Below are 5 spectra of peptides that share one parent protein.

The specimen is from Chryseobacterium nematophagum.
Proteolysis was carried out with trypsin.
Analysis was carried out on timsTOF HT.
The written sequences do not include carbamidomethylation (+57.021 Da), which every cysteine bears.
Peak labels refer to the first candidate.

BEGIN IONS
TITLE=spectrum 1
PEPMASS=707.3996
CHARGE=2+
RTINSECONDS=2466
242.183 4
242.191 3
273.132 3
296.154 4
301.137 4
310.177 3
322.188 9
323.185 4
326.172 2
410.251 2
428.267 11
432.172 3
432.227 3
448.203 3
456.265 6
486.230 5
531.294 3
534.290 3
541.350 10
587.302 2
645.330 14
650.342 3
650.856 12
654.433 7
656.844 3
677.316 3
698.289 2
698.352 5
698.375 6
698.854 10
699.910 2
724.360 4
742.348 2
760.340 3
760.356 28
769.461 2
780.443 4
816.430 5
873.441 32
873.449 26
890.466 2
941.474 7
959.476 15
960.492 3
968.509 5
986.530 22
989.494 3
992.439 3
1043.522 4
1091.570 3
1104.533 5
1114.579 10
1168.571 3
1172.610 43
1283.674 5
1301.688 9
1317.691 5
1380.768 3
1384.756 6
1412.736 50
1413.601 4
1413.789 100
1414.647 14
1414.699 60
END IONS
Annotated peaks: [(432.227, "y4"), (531.294, "y5 +V"), (645.330, "y6 +N"), (760.356, "y7 +D"), (873.441, "y8 +L"), (986.530, "y9 +I"), (1172.610, "y10 +W"), (650.856, "y11²⁺ +K"), (242.183, "b2 +LK"), (428.267, "b3 +W"), (541.350, "b4 +I"), (654.433, "b5 +L"), (769.461, "b6 +D"), (742.348, "y7-H2O"), (968.509, "y9-H2O"), (1283.674, "y11-NH3"), (410.251, "b3-H2O"), (1413.789, "p")]
Shortlist:
  LKWILDNVEGAR (confident, 99%)

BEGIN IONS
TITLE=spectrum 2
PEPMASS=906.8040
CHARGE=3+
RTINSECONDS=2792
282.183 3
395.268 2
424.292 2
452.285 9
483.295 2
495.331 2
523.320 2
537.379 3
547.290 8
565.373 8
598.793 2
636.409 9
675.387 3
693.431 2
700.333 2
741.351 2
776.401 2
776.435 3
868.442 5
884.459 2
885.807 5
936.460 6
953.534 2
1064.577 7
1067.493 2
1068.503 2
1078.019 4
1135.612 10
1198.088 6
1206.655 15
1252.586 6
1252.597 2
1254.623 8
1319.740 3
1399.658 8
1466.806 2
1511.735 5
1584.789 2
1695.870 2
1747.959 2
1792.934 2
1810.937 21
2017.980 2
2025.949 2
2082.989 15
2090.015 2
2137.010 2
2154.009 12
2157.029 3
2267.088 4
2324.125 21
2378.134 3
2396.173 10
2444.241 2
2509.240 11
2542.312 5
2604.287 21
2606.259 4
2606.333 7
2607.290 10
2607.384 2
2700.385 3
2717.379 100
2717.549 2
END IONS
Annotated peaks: [(547.290, "y5"), (675.387, "y6 +K"), (776.435, "y7 +T"), (936.460, "y8 +C"), (1067.493, "y9 +M"), (1252.586, "y11 +GQ"), (1399.658, "y12 +F"), (700.333, "y12²⁺"), (2025.949, "y18"), (2082.989, "y19 +G"), (2154.009, "y20 +A"), (2267.088, "y21 +I"), (2324.125, "y22 +G"), (1198.088, "y23²⁺ +A"), (1254.623, "y24²⁺ +I"), (395.268, "b4"), (452.285, "b5 +G"), (565.373, "b6 +I"), (636.409, "b7 +A"), (693.431, "b8 +G"), (1064.577, "b11 +DQQ"), (1135.612, "b12 +A"), (1206.655, "b13 +A"), (1319.740, "b14 +L"), (1466.806, "b15 +F"), (483.295, "y5-CH4SO"), (2090.015, "y20-CH4SO"), (2137.010, "y20-NH3"), (1068.503, "y20-H2O²⁺"), (2378.134, "y23-NH3"), (2444.241, "y24-CH4SO"), (424.292, "a5"), (537.379, "a6"), (282.183, "int. PIA")]
Shortlist:
  IPIAGIAGDQQAALFGQMCTKPGM[Oxidation]VK (confident, 98%)

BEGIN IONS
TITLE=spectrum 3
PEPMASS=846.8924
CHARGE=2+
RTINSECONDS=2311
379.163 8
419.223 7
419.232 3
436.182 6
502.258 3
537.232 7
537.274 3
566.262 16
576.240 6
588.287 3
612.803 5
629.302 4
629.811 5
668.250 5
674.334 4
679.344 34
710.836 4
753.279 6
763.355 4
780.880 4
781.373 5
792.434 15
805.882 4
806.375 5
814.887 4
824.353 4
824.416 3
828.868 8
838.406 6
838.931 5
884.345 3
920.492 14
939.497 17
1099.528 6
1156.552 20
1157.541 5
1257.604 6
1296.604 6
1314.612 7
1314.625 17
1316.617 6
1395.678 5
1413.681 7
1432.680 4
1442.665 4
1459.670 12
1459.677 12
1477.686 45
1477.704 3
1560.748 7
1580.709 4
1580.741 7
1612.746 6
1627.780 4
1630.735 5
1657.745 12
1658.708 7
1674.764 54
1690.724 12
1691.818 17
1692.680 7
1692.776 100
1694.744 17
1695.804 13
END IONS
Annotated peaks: [(419.223, "y4"), (566.262, "y5 +M[Oxidation]"), (679.344, "y6 +L"), (792.434, "y7 +L"), (939.497, "y8 +F"), (1099.528, "y9 +C"), (1156.552, "y10 +G"), (1257.604, "y11 +T"), (629.302, "y11²⁺"), (1314.612, "y12 +G"), (1477.686, "y13 +Y"), (379.163, "b3 +NTY"), (436.182, "b4 +G"), (537.232, "b5 +T"), (1296.604, "y12-H2O"), (1413.681, "y13-CH4SO"), (1459.670, "y13-H2O"), (576.240, "b6-H2O"), (814.887, "p-CH4SO²⁺"), (1692.776, "p")]
Shortlist:
  NTYGTGCFLLM[Oxidation]NTGK (confident, 99%)

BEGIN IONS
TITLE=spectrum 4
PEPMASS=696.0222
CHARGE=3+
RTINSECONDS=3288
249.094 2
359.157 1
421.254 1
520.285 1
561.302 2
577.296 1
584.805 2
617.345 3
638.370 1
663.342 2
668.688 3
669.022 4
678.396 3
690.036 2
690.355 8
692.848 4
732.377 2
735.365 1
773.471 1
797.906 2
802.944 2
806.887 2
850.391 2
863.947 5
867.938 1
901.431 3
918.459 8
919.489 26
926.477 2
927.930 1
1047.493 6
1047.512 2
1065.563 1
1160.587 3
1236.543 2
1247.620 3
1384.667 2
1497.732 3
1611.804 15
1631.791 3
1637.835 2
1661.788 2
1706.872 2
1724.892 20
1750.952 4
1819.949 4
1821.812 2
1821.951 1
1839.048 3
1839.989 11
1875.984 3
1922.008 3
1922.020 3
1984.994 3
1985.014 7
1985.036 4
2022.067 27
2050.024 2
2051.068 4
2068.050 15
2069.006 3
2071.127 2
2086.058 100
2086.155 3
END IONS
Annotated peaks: [(617.345, "y5"), (732.377, "y6 +D"), (918.459, "y7 +W"), (1047.493, "y8 +E"), (1160.587, "y9 +L"), (1247.620, "y10 +S"), (1384.667, "y11 +H"), (692.848, "y11²⁺"), (1611.804, "y13 +NI"), (1724.892, "y14 +L"), (919.489, "y15²⁺ +L"), (1985.014, "y16 +M[Oxidation]"), (249.094, "b2 +TM[Oxidation]"), (926.477, "b8"), (520.285, "b9²⁺ +L"), (584.805, "b10²⁺ +E"), (735.365, "b12²⁺ +WD"), (901.431, "y7-NH3"), (1706.872, "y14-H2O"), (1819.949, "y15-H2O"), (690.355, "p-NH3³⁺"), (2086.058, "p")]
Shortlist:
  TM[Oxidation]LLNIHSLEWDEDLLK (confident, 99%)

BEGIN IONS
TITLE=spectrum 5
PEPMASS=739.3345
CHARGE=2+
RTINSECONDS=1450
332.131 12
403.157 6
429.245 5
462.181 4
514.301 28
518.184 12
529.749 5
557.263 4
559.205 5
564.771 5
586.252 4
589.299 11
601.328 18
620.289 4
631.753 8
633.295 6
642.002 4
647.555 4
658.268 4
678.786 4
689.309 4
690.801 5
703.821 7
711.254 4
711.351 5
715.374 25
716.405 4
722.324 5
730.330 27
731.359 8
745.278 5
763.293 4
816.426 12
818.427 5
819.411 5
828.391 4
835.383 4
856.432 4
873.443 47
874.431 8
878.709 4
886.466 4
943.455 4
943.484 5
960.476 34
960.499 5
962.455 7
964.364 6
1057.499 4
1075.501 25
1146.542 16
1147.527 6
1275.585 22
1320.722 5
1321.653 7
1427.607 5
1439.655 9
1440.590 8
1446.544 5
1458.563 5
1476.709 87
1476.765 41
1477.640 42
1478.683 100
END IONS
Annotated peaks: [(514.301, "y4"), (601.328, "y5 +S"), (715.374, "y6 +N"), (816.426, "y7 +T"), (873.443, "y8 +G"), (960.476, "y9 +S"), (1075.501, "y10 +D"), (1146.542, "y11 +A"), (1275.585, "y12 +E"), (703.821, "y13²⁺ +M"), (332.131, "b3 +AME"), (403.157, "b4 +A"), (518.184, "b5 +D"), (763.293, "b8 +SGT"), (964.364, "b10 +NS"), (856.432, "y8-NH3"), (943.455, "y9-NH3"), (1057.499, "y10-H2O"), (529.749, "y10-NH3²⁺"), (564.771, "y11-H2O²⁺"), (745.278, "b8-H2O"), (730.330, "p-H2O²⁺")]
Shortlist:
  AMEADSGTNSPELR (confident, 99%)

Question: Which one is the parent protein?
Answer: Glycerol kinase (glpK, A0A3M7TBV5).

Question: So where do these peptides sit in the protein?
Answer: LKWILDNVEGAR (141-152), TMLLNIHSLEWDEDLLK (189-205), IPIAGIAGDQQAALFGQMCTKPGMVK (236-261), NTYGTGCFLLMNTGK (262-276), AMEADSGTNSPELR (393-406).

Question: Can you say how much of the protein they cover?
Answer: They cover 84 of 498 residues (17%).